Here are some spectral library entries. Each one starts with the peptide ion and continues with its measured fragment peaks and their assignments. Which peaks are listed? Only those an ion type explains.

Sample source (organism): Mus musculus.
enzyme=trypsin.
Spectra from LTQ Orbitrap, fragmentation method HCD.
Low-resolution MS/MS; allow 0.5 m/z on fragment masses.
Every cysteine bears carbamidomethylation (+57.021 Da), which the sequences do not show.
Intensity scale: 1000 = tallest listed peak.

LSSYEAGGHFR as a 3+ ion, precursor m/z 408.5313
774.47: 296 = y7 isotope
773.50: 766 = y7
645.35: 413 = y6 isotope
644.35: 1000 = y6
574.30: 275 = y5 isotope
573.32: 804 = y5
516.32: 140 = y4
468.65: 131 = y8^2+
322.81: 156 = y6^2+
322.27: 202 = y2
201.13: 242 = b2
183.11: 140 = b2-18
175.14: 412 = y1
173.13: 512 = a2
136.12: 951 = immonium Y
120.07: 218 = immonium F
Probability: 99%

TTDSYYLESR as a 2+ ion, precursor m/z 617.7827
1033.48: 376 = y8 isotope
1032.54: 1000 = y8
918.43: 189 = y7 isotope
917.48: 364 = y7
830.37: 212 = y6
731.43: 96 = b6
668.29: 100 = y5 isotope
667.39: 439 = y5
504.24: 212 = y4
391.20: 166 = y3
300.11: 145 = b3-18
262.10: 125 = y2
244.14: 235 = y2-18
203.11: 343 = b2
185.07: 213 = b2-18
175.11: 564 = y1 or a2
157.06: 145 = y1-18
Probability: 99%

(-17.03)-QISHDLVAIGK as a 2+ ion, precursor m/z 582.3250
1018.53: 32 = b10 isotope
1017.53: 46 = b10
961.42: 51 = b9 isotope
960.57: 164 = b9
848.48: 317 = b8 isotope
847.50: 672 = b8
777.42: 185 = b7 isotope
776.44: 526 = b7
758.41: 34 = b7-18
748.43: 102 = a7
716.34: 50 = y7 isotope
715.51: 208 = y7
678.37: 116 = b6 isotope
677.40: 446 = b6
601.43: 35 = y6 isotope
600.45: 131 = y6
573.35: 95 = precursor-18^2+
565.26: 108 = b5 isotope
564.31: 449 = b5
536.35: 36 = a5
488.39: 28 = y5 isotope
487.40: 81 = y5
470.35: 194 = y5-17 or y9^2+
449.25: 98 = b4
431.21: 33 = b4-18
426.83: 220 = y8^2+
421.28: 129 = a4
389.32: 27 = y4 isotope
388.29: 254 = y4
317.26: 210 = y3
312.24: 36 = b3
284.19: 27 = a3
225.18: 54 = b2
204.19: 1000 = y2
197.21: 95 = a2
186.15: 215 = y2-18
147.16: 269 = y1
129.15: 303 = y1-18
110.14: 107 = immonium H
Probability: 99%

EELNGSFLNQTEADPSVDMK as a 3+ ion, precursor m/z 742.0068
1093.48: 91 = y10 isotope
1092.52: 217 = y10
992.42: 127 = y9 isotope
991.48: 323 = y9
973.45: 61 = y9-18
890.40: 80 = b8
863.33: 117 = y8 isotope
862.45: 394 = y8
791.38: 147 = y7
724.40: 202 = y13^2+
677.37: 311 = y6 isotope
676.41: 1000 = y6
612.38: 123 = b6-18
525.30: 126 = b5-18
475.28: 75 = y4-17
468.30: 75 = b4-18
393.28: 219 = y3
375.20: 73 = y3-18
372.18: 80 = b3
354.18: 107 = b3-18
338.66: 118 = y6^2+
278.19: 226 = y2
259.10: 279 = b2
241.14: 165 = b2-18
231.10: 210 = a2
147.13: 85 = y1
Probability: 99%

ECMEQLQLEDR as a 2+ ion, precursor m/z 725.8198
1161.63: 185 = y9
1030.55: 227 = y8
902.46: 117 = y7 isotope
901.45: 274 = y7
773.43: 167 = y6
661.30: 85 = y5 isotope
660.44: 228 = y5
652.35: 1000 = y10-18^2+
532.45: 189 = y4
442.26: 73 = y7-18^2+
421.15: 134 = b3
419.25: 103 = y3
403.18: 93 = b3-18
290.13: 287 = b2 or y2
272.15: 114 = y2-18 or b2-18
175.17: 128 = y1
Probability: 99%